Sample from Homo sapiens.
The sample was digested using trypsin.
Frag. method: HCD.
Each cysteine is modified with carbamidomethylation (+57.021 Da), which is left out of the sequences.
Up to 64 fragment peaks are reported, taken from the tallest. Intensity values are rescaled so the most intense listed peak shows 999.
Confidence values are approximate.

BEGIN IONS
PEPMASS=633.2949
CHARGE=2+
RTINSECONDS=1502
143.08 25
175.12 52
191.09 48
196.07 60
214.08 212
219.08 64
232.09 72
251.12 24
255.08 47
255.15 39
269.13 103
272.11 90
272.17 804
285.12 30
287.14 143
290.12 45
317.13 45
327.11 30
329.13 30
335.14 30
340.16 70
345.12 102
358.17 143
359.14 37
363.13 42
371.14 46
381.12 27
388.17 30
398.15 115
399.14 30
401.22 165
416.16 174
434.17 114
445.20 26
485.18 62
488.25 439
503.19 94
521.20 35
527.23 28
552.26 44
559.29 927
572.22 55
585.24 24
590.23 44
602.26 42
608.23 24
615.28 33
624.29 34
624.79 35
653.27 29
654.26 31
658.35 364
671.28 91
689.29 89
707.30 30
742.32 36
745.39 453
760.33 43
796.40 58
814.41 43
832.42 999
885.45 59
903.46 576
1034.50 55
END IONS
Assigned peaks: y_1 = 175.12, int SM-CO = 191.09, b_3-H2O = 214.08, int SM = 219.08, b_3 = 232.09, y_2-NH3 = 255.15, int SMA-H2O = 272.11, y_2 = 272.17, int SMA = 290.12, a_4 = 335.14, b_4-H2O = 345.12, b_4 = 363.13, y_3 = 401.22, b_5-H2O = 416.16, b_5 = 434.17, y_4 = 488.25, b_6-H2O = 503.19, b_6 = 521.20, y_11-H2O++ = 552.26, y_5 = 559.29, b_7-H2O = 590.23, b_7 = 608.23, p-H2O++ = 624.29, p-H2O++ isotope = 624.79, y_6 = 658.35, b_8-H2O = 689.29, b_8 = 707.30, y_7 = 745.39, b_9-H2O = 760.33, y_8-H2O = 814.41, y_8 = 832.42, y_9-H2O = 885.45, y_9 = 903.46, y_10 = 1034.50
First choice: GSSMASSVASEPR
Estimated probability: 99%
Also possible: -
Intensity explained: 81%
Backbone bonds with an ion: 10 of 12
Taxon: Homo sapiens
Neutral mass: 1264.575 Da